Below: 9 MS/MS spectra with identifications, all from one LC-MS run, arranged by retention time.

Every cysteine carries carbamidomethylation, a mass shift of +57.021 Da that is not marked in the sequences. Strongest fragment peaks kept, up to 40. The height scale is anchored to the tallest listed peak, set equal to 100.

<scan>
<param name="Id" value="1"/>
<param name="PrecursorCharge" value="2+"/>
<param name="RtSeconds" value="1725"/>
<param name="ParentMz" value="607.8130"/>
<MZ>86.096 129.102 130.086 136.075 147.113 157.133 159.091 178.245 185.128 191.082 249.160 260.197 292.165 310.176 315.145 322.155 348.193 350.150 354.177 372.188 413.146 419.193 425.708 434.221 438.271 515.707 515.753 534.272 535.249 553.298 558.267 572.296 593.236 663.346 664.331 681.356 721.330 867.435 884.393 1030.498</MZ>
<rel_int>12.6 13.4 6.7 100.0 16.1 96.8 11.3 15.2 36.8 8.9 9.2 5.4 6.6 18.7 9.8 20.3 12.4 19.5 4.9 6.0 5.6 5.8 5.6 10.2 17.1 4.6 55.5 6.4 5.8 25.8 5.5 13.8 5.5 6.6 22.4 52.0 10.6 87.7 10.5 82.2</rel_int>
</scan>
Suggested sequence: ALYWQDKYK
Chance of being right: 99%
Close rivals: none close
Chemical formula: C59H83N13O15
Theoretical neutral mass: 1213.6132 Da
Error: -1.4 ppm
Backbone bonds with an ion: 8 of 8
Peak identities: 136.075 is Imm-Y | 157.133 is a2 | 867.435 is y6 | 1030.498 is y7 | 515.753 is y7²⁺ | 681.356 is y5 | 185.128 is b2 | 553.298 is y4 | 664.331 is y5-NH3 | 322.155 is int(YW-CO) | 350.150 is int(YW) | 310.176 is y2 | 438.271 is y3 | 147.113 is y1 | 572.296 is y8²⁺ | 129.102 is y1-H2O | 86.096 is Imm-L/I | 348.193 is b3 | 159.091 is Imm-W | 434.221 is y6²⁺ | 315.145 is int(WQ) | 130.086 is y1-NH3 | 292.165 is y2-H2O | 663.346 is y5-H2O | 534.272 is b4 | 372.188 is int(QDK) | 535.249 is int(QDKY) | 425.708 is y6-NH3²⁺ | 558.267 is int(WQDK) | 593.236 is int(YWQD)

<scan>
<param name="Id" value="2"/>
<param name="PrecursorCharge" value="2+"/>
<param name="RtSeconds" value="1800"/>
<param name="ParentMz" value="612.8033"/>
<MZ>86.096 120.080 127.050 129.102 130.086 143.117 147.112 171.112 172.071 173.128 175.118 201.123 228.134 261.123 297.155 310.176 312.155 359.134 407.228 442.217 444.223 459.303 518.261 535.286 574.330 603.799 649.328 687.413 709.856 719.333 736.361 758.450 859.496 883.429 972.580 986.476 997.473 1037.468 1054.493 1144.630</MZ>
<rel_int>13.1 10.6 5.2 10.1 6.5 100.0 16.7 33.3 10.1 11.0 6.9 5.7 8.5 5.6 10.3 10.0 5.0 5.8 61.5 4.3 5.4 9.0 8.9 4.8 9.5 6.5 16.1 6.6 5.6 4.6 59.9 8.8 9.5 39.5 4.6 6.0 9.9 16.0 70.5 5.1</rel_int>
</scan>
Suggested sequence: GIGNFSNQPYK
Chance of being right: 99%
Close rivals: none close
Chemical formula: C55H81N15O17
Theoretical neutral mass: 1223.5935 Da
Error: -1.2 ppm
Backbone bonds with an ion: 9 of 10
Peak identities: 143.117 is a2 | 1054.493 is y9 | 407.228 is y3 | 736.361 is y6 | 883.429 is y7 | 171.112 is b2 | 147.112 is y1 | 649.328 is y5 | 1037.468 is y9-NH3 | 86.096 is Imm-L/I | 120.080 is Imm-F | 172.071 is int(GN) | 129.102 is y1-H2O | 310.176 is y2 | 997.473 is y8 | 518.261 is y4-NH3 | 228.134 is b3 | 130.086 is y1-NH3 | 603.799 is p-H2O²⁺ | 261.123 is int(PY) | 535.286 is y4 | 719.333 is y6-NH3 | 442.217 is y7²⁺

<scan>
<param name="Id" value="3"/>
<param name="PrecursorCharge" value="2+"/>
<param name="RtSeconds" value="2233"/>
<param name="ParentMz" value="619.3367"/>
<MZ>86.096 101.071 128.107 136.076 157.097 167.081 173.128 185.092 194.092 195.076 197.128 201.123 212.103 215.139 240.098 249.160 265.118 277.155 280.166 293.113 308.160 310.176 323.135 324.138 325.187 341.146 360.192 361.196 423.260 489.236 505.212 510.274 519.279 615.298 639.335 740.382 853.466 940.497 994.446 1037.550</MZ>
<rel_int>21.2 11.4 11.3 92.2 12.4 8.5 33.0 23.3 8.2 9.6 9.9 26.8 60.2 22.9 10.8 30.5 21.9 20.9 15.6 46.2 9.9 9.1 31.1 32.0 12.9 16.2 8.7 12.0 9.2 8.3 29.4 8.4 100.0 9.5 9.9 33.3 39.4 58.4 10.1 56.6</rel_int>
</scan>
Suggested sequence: VTPSLTTDLYK
Chance of being right: 99%
Close rivals: none close
Chemical formula: C56H92N12O19
Theoretical neutral mass: 1236.6602 Da
Error: -1.1 ppm
Backbone bonds with an ion: 7 of 10
Peak identities: 519.279 is y9²⁺ | 136.076 is Imm-Y | 940.497 is y8 | 1037.550 is y9 | 853.466 is y7 | 740.382 is y6 | 173.128 is a2 | 249.160 is int(LY-CO) | 201.123 is b2 | 185.092 is int(PS) | 215.139 is int(LT) | 86.096 is Imm-L/I | 277.155 is int(LY) | 280.166 is b3-H2O | 157.097 is int(PS-CO) | 639.335 is y5 | 197.128 is int(LT-H2O) | 615.298 is int(PSLTTD) | 423.260 is y3 | 310.176 is y2 | 167.081 is int(PS-H2O) | 510.274 is y9-H2O²⁺

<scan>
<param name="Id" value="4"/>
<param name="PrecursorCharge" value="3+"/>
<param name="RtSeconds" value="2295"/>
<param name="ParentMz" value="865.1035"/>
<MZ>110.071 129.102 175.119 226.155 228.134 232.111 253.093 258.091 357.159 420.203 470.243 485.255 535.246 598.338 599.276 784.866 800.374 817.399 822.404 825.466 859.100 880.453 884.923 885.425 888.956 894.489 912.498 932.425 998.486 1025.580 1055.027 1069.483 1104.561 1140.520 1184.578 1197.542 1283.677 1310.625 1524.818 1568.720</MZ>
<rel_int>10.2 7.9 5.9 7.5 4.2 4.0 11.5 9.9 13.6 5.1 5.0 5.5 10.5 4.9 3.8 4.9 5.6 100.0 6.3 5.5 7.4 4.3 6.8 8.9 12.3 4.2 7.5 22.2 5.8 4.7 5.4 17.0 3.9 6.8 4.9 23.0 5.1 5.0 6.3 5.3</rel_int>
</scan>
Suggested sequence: KPCVINLSLGSNLGAHDPNSVMNR
Chance of being right: 99%
Close rivals: none close
Chemical formula: C108H181N35O35S2
Theoretical neutral mass: 2592.2901 Da
Error: -0.5 ppm
Backbone bonds with an ion: 16 of 23
Peak identities: 817.399 is y7 | 1197.542 is y11 | 932.425 is y8 | 1069.483 is y9 | 357.159 is int(PCV) | 888.956 is b17²⁺ | 253.093 is int(HD) | 535.246 is y9²⁺ | 110.071 is Imm-H | 258.091 is int(PC) | 885.425 is y17²⁺ iso1 | 226.155 is b2 | 912.498 is b8 | 859.100 is p-H2O³⁺ | 884.923 is y17²⁺ | 1140.520 is y10 | 822.404 is y23³⁺ | 1524.818 is b15 | 175.119 is y1 | 998.486 is y19²⁺ | 800.374 is y7-NH3 | 825.466 is b7 | 485.255 is b4 | 1055.027 is y20²⁺ | 1568.720 is y15 | 420.203 is y3 | 1283.677 is b12 | 470.243 is int(PCVI) | 1310.625 is y12 | 598.338 is b5 | 1184.578 is y22²⁺ | 784.866 is y15²⁺ | 1025.580 is b9 | 894.489 is b8-H2O | 228.134 is int(IN) | 1104.561 is y21²⁺ | 599.276 is y11²⁺

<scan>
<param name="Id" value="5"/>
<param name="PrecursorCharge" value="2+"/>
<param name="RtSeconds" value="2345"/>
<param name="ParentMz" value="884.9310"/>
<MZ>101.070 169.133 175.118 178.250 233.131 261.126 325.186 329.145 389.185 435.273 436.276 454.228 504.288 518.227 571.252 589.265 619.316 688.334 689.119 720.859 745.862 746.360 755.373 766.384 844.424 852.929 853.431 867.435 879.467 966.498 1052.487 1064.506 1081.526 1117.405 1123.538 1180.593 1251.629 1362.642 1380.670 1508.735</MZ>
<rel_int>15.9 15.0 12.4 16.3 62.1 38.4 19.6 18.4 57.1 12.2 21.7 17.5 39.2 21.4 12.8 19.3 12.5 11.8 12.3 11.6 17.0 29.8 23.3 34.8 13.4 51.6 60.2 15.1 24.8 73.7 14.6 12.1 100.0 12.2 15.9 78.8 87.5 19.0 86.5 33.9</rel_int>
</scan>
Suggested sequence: M(ox)LQEAVDSLFDNSRK
Chance of being right: 99%
Close rivals: none close
Chemical formula: C74H121N21O27S
Theoretical neutral mass: 1767.8461 Da
Error: +0.7 ppm
Backbone bonds with an ion: 10 of 14
Taxon: Prevotella intermedia
Peak identities: 1081.526 is y9 | 1251.629 is y11 | 1380.670 is y12 | 1180.593 is y10 | 966.498 is y8 | 233.131 is a2 | 853.431 is p-CH4SO²⁺ iso1 | 389.185 is b3 | 852.929 is p-CH4SO²⁺ | 504.288 is y4 | 261.126 is b2 | 766.384 is y6 | 1508.735 is y13 | 746.360 is y13-NH3²⁺ | 879.467 is y7 | 518.227 is b4 | 325.186 is b3-CH4SO | 589.265 is b5 | 329.145 is int(QEA) | 454.228 is b4-CH4SO | 745.862 is y13-H2O²⁺ | 101.070 is Imm-Q | 571.252 is b5-H2O | 619.316 is y5 | 1064.506 is y9-NH3 | 688.334 is b6

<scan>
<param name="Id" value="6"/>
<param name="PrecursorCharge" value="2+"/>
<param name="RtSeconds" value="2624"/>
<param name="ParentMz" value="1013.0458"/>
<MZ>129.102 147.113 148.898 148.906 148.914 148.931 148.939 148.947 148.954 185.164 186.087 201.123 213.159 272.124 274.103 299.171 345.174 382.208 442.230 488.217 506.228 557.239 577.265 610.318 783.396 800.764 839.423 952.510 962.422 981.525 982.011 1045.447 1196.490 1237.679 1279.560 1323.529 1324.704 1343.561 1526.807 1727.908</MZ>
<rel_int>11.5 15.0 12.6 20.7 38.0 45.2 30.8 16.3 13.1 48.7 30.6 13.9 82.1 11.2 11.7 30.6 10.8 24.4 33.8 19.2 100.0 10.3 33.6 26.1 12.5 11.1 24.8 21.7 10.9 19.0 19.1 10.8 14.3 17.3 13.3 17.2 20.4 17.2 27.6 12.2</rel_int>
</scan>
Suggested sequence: NAITVTTSTAIITQSYNVK
Chance of being right: 99%
Close rivals: none close
Chemical formula: C88H149N23O31
Theoretical neutral mass: 2024.0790 Da
Error: -1.0 ppm
Backbone bonds with an ion: 9 of 18
Peak identities: 299.171 is b3 | 186.087 is b2 | 1526.807 is y14 | 610.318 is y5 | 839.423 is y7 | 382.208 is b4-H2O | 952.510 is y8 | 1324.704 is y12 | 1237.679 is y11 | 147.113 is y1 | 129.102 is y1-H2O
Probable second peptide in the scan: IVVTDGVFSM(ox)DGNVAPM(ox)DK (2+, m/z 1013.98): 213.159 is b2 | 506.228 is y4 | 577.265 is y5 | 962.422 is y9 | 1196.490 is y11 | 1343.561 is y12

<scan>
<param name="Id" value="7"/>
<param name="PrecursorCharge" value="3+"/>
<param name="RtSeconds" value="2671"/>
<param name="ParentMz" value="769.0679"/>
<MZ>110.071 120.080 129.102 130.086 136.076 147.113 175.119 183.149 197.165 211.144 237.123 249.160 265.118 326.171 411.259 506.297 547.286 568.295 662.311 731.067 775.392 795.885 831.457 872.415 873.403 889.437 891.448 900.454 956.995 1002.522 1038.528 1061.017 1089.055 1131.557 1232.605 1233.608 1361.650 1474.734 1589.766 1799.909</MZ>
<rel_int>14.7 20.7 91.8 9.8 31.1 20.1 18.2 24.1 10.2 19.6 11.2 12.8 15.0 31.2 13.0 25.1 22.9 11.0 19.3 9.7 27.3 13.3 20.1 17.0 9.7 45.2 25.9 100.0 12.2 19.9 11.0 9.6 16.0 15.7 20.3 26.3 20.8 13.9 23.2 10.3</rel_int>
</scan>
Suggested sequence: KTPSNFRLSDSIQEAQISQR
Chance of being right: 90%
Close rivals: none close
Chemical formula: C97H161N31O34
Theoretical neutral mass: 2304.1822 Da
Error: -0.2 ppm
Backbone bonds with an ion: 6 of 19
Taxon: Prevotella intermedia
Peak identities: 1233.608 is b11 | 1361.650 is y12 | 120.080 is Imm-F | 831.457 is b7 | 175.119 is y1 | 1089.055 is y19²⁺ | 1474.734 is y13 | 1038.528 is y18²⁺

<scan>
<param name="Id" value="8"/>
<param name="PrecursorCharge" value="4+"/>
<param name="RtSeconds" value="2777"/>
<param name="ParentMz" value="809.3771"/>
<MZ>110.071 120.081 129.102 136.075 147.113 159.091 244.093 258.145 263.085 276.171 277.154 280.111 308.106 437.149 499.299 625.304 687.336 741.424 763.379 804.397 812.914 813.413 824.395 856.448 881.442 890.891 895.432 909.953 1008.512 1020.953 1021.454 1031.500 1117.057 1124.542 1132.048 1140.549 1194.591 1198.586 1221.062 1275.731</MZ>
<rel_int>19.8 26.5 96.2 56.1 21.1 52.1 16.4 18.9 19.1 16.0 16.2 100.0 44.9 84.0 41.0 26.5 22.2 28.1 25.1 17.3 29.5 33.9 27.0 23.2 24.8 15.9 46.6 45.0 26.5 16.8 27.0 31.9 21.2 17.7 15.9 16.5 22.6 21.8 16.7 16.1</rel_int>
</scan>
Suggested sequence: FKDQYLSDSRFDDYPYWIAHYYVDK
Chance of being right: 90%
Close rivals: none close
Chemical formula: C154H204N34O44
Theoretical neutral mass: 3233.4771 Da
Error: +0.7 ppm
Backbone bonds with an ion: 8 of 24
Peak identities: 129.102 is y1-H2O | 136.075 is Imm-Y | 159.091 is Imm-W | 895.432 is y7 | 824.395 is y6 | 1021.454 is b16²⁺ iso1 | 120.081 is Imm-F | 1008.512 is y8 | 1194.591 is y9 | 687.336 is y5 | 147.113 is y1 | 110.071 is Imm-H | 1020.953 is b16²⁺ | 276.171 is b2 | 890.891 is b14²⁺

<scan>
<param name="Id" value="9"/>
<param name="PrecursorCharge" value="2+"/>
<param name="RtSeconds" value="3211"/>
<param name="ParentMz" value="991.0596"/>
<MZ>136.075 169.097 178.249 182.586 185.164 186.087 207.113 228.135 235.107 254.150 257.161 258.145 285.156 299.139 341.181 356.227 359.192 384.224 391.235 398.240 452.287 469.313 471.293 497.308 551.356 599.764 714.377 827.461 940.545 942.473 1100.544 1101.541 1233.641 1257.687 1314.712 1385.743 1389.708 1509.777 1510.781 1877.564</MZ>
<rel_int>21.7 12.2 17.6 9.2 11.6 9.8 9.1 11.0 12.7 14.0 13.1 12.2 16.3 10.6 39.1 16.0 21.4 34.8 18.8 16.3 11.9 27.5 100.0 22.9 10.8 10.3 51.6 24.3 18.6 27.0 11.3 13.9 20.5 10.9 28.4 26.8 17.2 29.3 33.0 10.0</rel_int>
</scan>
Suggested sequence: VLGGGLVAGSMVLIGGEPGIGK
Chance of being right: 90%
Close rivals: none close
Chemical formula: C88H153N23O26S
Theoretical neutral mass: 1980.1078 Da
Error: -1.6 ppm
Backbone bonds with an ion: 9 of 21
Taxon: Prevotella intermedia
Peak identities: 471.293 is y5 | 714.377 is y8 | 384.224 is b5 | 1314.712 is y14 | 469.313 is a6 | 1385.743 is y15 | 827.461 is y9 | 497.308 is b6 | 940.545 is y10 | 285.156 is int(LGGG) | 356.227 is y4-H2O | 185.164 is a2 | 228.135 is int(LGG) | 1257.687 is y13

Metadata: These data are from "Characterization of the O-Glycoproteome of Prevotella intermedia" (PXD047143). Species sampled: Prevotella intermedia ATCC 25611 = DSM 20706. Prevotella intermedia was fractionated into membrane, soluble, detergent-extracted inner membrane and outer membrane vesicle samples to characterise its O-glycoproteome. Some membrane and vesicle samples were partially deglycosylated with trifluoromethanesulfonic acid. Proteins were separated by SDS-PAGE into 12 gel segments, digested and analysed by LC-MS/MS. Conditions of this sample: strain: ATCC 25611. Enzymatic digestion was performed using trypsin. Which instrument? Orbitrap Fusion Lumos.